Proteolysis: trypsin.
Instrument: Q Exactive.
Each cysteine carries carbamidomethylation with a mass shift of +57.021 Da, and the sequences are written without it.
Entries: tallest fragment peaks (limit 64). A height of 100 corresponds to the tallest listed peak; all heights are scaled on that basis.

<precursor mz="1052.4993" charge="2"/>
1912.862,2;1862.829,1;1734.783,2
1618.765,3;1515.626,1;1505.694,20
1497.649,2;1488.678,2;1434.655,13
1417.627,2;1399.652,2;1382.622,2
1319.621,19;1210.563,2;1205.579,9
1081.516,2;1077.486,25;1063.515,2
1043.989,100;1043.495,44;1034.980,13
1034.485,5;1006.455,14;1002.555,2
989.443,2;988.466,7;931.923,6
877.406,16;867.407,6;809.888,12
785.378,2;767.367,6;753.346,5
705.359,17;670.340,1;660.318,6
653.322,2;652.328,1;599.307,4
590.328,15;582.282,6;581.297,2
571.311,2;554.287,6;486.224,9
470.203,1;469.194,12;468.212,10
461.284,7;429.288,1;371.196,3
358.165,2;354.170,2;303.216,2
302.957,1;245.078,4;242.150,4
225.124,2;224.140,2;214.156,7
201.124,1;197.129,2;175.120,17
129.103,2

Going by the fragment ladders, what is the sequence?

The precursor ion at m/z 1052.4993 carries charge 2+, so its neutral mass is 2102.984 Da.

y series from the C-terminal end, starting value H2O + H+ (19.018):
y1 175.120: +156.102 = R
y2 303.216: +128.096 = K
y4 461.284: +158.068 = possibly A + S, or G + T
y5 590.328: +129.044 = E
y6 705.359: +115.031 = D
y8 877.406: +172.047 = possibly D + G
y9 1006.455: +129.049 = E
y10 1077.486: +71.031 = A
y11 1205.579: +128.093 = K
y12 1319.621: +114.042 = N
y13 1434.655: +115.034 = D
y14 1505.694: +71.039 = A
y15 1618.765: +113.071 = L/I
y17 1862.829: +244.064 = possibly D + E
What is left from the last y ion to MH+: 241.16 = possibly K + L/I, or L/I + Q

b series from the N-terminal end, starting value H+ (1.007):
b2 242.150: +241.143 = possibly L/I + Q
b3 371.196: +129.046 = E
b4 486.224: +115.028 = D
b5 599.307: +113.083 = L/I
b6 670.340: +71.033 = A
b7 785.378: +115.038 = D
b(n) 1399.652: +614.274 = unidentified residues

Result: (241.143 Da)EDLADNKAE(172.047 Da)DE(158.068 Da)KR, incomplete where a mass is shown. Mass does not tell L from I, so L stands for either.

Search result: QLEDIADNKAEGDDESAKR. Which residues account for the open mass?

241.143 Da is QL, whose residues add up to 241.143.
172.047 Da is GD, whose residues add up to 172.048.
158.068 Da is SA, whose residues add up to 158.069.
Total: 2102.972 Da calculated, 2102.984 Da from the precursor.

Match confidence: high
Assignments:
y1: 175.120
y2: 303.216
y4: 461.284
y5: 590.328
y6: 705.359
y8: 877.406
y9: 1006.455
y10: 1077.486
y11: 1205.579
y12: 1319.621
y12²⁺: 660.318
y13: 1434.655
y14: 1505.694
y14²⁺: 753.346
y15: 1618.765
y15²⁺: 809.888
y16²⁺: 867.407
y17: 1862.829
y17²⁺: 931.923
y18²⁺: 988.466
b2: 242.150
b3: 371.196
b4: 486.224
b5: 599.307
b6: 670.340
b7: 785.378
b13: 1399.652
y13-NH3: 1417.627
y14-NH3: 1488.678
b2-H2O: 224.140
b2-NH3: 225.124
b3-NH3: 354.170
b4-H2O: 468.212
b4-NH3: 469.194
b5-H2O: 581.297
b5-NH3: 582.282
b6-H2O: 652.328
b6-NH3: 653.322
b7-H2O: 767.367
b10-NH3: 1081.516
b11-NH3: 1210.563
b13-NH3: 1382.622
b14-NH3: 1497.649
b18-NH3: 1912.862
a2: 214.156
a5: 571.311
p-H2O²⁺: 1043.495
p-NH3²⁺: 1043.989
ED internal: 245.078
LED internal: 358.165